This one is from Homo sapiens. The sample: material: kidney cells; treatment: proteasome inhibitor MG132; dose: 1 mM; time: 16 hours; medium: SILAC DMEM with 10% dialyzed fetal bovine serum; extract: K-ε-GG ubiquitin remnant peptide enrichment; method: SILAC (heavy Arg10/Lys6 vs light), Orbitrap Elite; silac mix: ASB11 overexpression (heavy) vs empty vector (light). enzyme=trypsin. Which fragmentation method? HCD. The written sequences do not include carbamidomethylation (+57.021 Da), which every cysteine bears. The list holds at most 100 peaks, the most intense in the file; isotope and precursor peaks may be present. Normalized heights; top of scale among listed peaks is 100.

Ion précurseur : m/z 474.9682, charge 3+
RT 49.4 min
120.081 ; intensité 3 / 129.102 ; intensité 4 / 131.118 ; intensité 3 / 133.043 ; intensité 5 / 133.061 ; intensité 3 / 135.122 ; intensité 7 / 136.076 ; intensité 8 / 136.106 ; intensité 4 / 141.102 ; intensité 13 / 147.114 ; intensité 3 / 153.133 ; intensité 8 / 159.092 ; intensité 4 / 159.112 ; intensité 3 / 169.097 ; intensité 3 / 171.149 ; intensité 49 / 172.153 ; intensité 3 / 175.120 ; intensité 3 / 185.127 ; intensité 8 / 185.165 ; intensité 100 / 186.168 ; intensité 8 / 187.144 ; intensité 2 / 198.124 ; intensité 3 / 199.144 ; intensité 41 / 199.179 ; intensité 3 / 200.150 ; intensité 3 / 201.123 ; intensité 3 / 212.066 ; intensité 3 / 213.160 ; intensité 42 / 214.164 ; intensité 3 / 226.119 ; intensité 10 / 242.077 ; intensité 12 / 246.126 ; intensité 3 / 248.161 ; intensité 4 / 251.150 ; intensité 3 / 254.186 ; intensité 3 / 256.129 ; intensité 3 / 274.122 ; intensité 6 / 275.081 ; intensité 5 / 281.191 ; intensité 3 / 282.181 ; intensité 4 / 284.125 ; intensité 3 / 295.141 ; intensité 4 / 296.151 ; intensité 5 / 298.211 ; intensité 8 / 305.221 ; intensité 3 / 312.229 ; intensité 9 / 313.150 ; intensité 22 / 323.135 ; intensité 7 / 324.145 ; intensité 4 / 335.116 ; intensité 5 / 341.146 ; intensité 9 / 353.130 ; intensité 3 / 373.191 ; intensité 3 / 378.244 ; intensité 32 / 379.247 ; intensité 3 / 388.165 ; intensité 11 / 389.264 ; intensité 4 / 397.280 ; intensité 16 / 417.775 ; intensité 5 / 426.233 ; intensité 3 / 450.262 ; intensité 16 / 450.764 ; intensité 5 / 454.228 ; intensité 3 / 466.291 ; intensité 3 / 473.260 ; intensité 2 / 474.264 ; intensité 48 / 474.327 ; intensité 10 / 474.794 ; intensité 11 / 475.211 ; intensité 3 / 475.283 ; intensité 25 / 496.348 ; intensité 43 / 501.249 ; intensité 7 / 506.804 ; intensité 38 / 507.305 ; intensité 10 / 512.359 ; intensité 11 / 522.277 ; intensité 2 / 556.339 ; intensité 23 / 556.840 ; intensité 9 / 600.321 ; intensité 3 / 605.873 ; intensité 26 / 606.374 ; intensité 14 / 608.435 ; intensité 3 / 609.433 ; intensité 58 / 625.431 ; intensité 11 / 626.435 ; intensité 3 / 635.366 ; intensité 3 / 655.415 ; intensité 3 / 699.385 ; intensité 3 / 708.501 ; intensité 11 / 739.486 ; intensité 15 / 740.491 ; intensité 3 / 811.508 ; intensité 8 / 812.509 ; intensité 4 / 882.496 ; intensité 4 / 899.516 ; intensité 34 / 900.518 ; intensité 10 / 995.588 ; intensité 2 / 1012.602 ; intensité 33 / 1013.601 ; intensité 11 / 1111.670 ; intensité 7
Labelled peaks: 133.043 -> imm. C(cam), 135.122 -> y1-H2O, 136.106 -> y1-NH3, 153.133 -> y1, 171.149 -> VV-CO internal, 172.153 -> VV-CO internal isotope, 185.165 -> a2, 186.168 -> a2 isotope, 198.124 -> PQ-CO internal, 199.144 -> VV internal, 200.150 -> VV internal isotope, 213.160 -> b2, 214.164 -> b2 isotope, 226.119 -> PQ internal, 246.126 -> LC-CO internal, 274.122 -> LC internal, 275.081 -> CN internal, 281.191 -> y2, 298.211 -> VVV internal, 312.229 -> b3, 373.191 -> VLC internal, 378.244 -> y3, 379.247 -> y3 isotope, 388.165 -> LCN internal, 450.262 -> y7^2+, 450.764 -> y7^2+ isotope, 501.249 -> LCNL internal, 506.804 -> y8^2+, 507.305 -> y8^2+ isotope, 512.359 -> y4, 522.277 -> CNLK[+6.0201] internal, 556.339 -> y9^2+, 556.840 -> y9^2+ isotope, 605.873 -> y10^2+, 606.374 -> y10^2+ isotope, 739.486 -> y6, 740.491 -> y6 isotope, 882.496 -> y7-NH3, 899.516 -> y7, 900.518 -> y7 isotope, 1012.602 -> y8, 1013.601 -> y8 isotope, 1111.670 -> y9
Top candidate: LVVVLCNLK[+6.0201]PQK[+6.0201] - secure, 99%
Formula: C52[13C]12H115N17O16S
Calculated mass: 1421.8831 Da
Explained intensity: 59%
Bonds covered: 9 of 11
Protein match: Tyrosine--tRNA ligase, cytoplasmic (YARS1, P54577)
Organism: Homo sapiens
Precursor neutral mass: 1421.883 Da